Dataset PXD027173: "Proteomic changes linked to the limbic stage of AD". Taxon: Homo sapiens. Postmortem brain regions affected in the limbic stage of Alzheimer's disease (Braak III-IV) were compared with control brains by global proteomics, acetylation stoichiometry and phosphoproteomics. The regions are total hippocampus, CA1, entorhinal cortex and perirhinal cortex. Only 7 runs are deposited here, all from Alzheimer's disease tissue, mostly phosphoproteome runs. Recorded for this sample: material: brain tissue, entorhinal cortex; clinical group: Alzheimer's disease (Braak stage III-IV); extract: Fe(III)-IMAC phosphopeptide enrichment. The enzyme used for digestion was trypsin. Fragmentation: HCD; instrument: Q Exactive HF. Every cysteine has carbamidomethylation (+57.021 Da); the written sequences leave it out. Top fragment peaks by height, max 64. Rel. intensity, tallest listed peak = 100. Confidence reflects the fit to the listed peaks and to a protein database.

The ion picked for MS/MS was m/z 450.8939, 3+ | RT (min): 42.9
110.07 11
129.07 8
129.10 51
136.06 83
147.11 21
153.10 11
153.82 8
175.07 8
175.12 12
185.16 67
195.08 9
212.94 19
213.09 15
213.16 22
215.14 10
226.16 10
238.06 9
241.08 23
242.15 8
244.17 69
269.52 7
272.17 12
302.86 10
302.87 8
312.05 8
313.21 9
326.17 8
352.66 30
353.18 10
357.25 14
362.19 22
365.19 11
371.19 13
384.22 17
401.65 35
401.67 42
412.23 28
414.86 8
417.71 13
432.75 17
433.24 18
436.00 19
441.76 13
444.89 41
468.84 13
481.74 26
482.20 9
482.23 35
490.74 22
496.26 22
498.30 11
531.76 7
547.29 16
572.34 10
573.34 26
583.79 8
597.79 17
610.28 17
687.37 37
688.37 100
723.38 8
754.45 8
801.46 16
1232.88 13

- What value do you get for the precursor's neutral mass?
  The value is 1349.660 Da, the product of (m/z − 1.00728) and 3.

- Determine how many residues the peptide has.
  11 residues long.

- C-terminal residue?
  K, that is, lysine.

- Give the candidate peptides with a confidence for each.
  QEIQELKAS(ph)PK (99%)

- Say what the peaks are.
  y1-H2O+ at 129.10, y1+ at 147.11, y2-H2O+ at 226.16, b2-NH3+ at 241.08, y2+ at 244.17, y6-H3PO4++ at 313.21, b3-H2O+ at 353.18, y6++ at 362.19, y9+++ at 365.19, b3+ at 371.19, y4-H3PO4+ at 384.22, y7-H2O++ at 417.71, y8-H3PO4++ at 441.76, precursor-H2O+++ at 444.89, y8-H2O++ at 481.74, y4+ at 482.20, b4-NH3+ at 482.23, y8++ at 490.74, y9-H3PO4++ at 498.30, y9++ at 547.29, y6+ at 723.38, y7-H3PO4+ at 754.45